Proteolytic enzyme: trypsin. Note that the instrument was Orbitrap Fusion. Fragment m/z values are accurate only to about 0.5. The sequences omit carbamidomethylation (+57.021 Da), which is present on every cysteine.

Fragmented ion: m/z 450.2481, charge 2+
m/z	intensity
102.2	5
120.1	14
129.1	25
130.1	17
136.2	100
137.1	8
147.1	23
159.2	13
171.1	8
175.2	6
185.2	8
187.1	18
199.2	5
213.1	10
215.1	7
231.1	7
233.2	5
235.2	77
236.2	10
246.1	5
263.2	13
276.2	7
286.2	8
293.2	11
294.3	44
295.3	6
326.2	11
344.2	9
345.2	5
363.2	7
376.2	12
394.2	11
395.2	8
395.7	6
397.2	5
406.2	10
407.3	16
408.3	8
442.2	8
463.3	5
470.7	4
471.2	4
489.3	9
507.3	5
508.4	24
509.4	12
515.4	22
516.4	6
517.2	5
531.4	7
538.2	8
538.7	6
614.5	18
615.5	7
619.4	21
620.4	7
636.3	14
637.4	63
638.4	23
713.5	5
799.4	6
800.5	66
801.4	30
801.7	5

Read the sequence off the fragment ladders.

Neutral precursor mass: 898.482 Da, from m/z 450.2481 at charge 2+.

From a start of water plus a proton (19.018), the y ions read from the C-terminal end:
y1 147.1: +128.1 = K/Q
y2 294.3: +147.2 = F
y3 407.3: +113.0 = L/I
y4 508.4: +101.1 = T
y5 637.4: +129.0 = E
y6 800.5: +163.1 = Y
Spacing between the final y ion and MH+: 99.0 = V

The spectrum is assigned to VYETLFK, calculated mass 898.480 Da. The steps do not tell L from I or K from Q, so the letters chosen there are not shown by the ladders.

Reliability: almost certain
Interpreted peaks: 120.1 [immonium F]; 129.1 [y1-H2O]; 136.2 [immonium Y]; 147.1 [y1]; 235.2 [a2]; 263.2 [b2]; 276.2 [y2-H2O]; 294.3 [y2]; 407.3 [y3]; 508.4 [y4]; 619.4 [y5-H2O]; 637.4 [y5]; 638.4 [y5 isotope]; 800.5 [y6]; 801.4 [y6 isotope]